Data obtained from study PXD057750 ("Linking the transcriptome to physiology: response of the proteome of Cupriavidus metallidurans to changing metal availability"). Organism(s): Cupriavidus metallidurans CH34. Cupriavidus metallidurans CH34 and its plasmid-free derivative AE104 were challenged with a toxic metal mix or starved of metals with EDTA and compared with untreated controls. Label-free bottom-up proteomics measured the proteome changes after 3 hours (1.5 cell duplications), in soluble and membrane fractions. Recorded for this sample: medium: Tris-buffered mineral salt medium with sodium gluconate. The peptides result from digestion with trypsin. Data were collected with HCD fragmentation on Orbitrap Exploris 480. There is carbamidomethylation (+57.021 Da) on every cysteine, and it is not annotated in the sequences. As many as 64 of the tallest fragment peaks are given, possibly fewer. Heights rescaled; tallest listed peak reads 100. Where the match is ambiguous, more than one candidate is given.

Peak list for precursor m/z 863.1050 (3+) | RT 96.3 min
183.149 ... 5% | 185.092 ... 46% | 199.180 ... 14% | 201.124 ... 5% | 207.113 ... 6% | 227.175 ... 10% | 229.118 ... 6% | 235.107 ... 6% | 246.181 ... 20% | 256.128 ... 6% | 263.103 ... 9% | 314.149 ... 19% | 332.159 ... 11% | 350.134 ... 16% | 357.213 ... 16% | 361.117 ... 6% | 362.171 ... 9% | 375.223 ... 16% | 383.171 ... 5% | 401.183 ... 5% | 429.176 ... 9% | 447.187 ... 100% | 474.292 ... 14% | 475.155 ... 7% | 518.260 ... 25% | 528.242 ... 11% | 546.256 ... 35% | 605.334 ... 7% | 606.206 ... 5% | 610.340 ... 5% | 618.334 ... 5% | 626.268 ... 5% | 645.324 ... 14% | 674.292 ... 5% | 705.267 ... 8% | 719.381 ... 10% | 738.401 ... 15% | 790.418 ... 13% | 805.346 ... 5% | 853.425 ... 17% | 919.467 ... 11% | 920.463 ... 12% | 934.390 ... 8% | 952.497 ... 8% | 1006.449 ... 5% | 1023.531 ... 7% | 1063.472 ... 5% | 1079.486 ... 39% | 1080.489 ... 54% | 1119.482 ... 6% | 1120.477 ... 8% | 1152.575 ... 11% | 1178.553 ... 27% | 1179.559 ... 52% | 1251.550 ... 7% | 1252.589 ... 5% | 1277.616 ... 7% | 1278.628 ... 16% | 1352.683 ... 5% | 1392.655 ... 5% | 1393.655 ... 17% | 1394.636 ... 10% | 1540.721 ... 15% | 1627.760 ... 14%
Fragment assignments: y7+ = 853.425, y6+ = 738.401, a2+ = 199.180, y10+ = 1152.575, y16++ = 919.467, b2+ = 227.175, y8+ = 952.497, y9+ = 1023.531, y5+ = 610.340, y12+ = 1352.683
Proposed sequence: ILTTAYSELDQTVEAVN(+0.98)QGQIHR (90%)
PTMs: deamidation on N17 | Formula: C111H179N31O40 | Calculated monoisotopic mass: 2586.2926 Da | Share of listed intensity explained: 11% | Bond coverage: 9 of 22 | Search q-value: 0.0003 | Organism: Cupriavidus metallidurans | Stretches of unproven order: T3-S7, E8-Q11, T12-V13, G19-R23